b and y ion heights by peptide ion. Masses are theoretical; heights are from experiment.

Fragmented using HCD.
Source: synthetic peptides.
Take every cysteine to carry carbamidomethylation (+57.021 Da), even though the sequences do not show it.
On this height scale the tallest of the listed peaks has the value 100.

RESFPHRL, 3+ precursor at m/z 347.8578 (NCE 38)
132.1019 1 y1+
213.1346 9 y3++
261.6610 8 y4++
286.1510 60 b2+
288.2030 28 y2+
373.1830 100 b3+
425.2619 83 y3+
520.2514 17 b4+
522.3147 65 y4+

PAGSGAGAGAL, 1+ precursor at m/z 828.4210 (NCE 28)
169.0972 6 b2+
203.1390 2 y2+
226.1186 17 b3+
260.1605 4 y3+
313.1506 23 b4+
331.1976 5 y4+
370.1721 20 b5+
388.2191 13 y5+
441.2092 96 b6+
459.2562 17 y6+
498.2307 22 b7+
516.2776 27 y7+
569.2678 93 b8+
603.3097 12 y8+
626.2892 34 b9+
660.3311 39 y9+
697.3264 100 b10+
731.3682 13 y10+

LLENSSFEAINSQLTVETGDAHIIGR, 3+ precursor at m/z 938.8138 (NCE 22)
227.1754 2 b2+
356.2180 1 b3+
470.2609 1 b4+
557.2930 1 b5+
855.9421 3 y16++
912.4841 3 y17++
920.4360 1 b8+
939.5007 100 y9+
948.0027 3 y18++
1012.5240 4 y19++
1068.5432 1 y10+
1086.0582 3 y20++
1129.5742 3 y21++
1173.0902 2 y22++
1230.1117 3 y23++
1294.6329 3 y24++

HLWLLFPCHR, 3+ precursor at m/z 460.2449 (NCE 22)
175.1190 2 y1+
251.1503 7 b2+
285.1343 61 y4++
312.1779 2 y2+
332.2025 7 b5++
358.6685 19 y5++
405.7367 3 b6++
437.2296 4 b3+
472.2085 5 y3+
550.3137 33 b4+
564.7922 5 y8++
569.2613 100 y4+
621.3342 3 y9++
663.3977 69 b5+
716.3297 15 y5+
810.4661 15 b6+
829.4138 3 y6+

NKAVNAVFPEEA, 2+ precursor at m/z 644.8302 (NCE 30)
219.0975 9 y2+
243.1452 7 b2+
299.6690 3 b6++
314.1823 6 b3+
348.1401 3 y3+
413.2507 16 b4+
422.7374 4 b8++
445.1929 100 y4+
527.2936 9 b5+
592.2613 35 y5+
598.3307 14 b6+
697.3992 35 b7+
844.4676 69 b8+
1070.5629 12 b10+

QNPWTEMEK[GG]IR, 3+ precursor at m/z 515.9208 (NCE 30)
175.1190 39 y1+
243.1088 27 b2+
288.2030 38 y2+
330.1954 4 y4++
340.1616 4 b3+
395.7156 20 y5++
460.2369 5 y6++
510.7608 9 y7++
526.2408 8 b4+
530.3409 76 y3+
603.8004 9 y8++
652.3268 70 y9++
659.3835 100 y4+
756.3311 13 b6+
790.4240 91 y5+
919.4666 32 y6+
1020.5143 37 y7+
1206.5936 7 y8+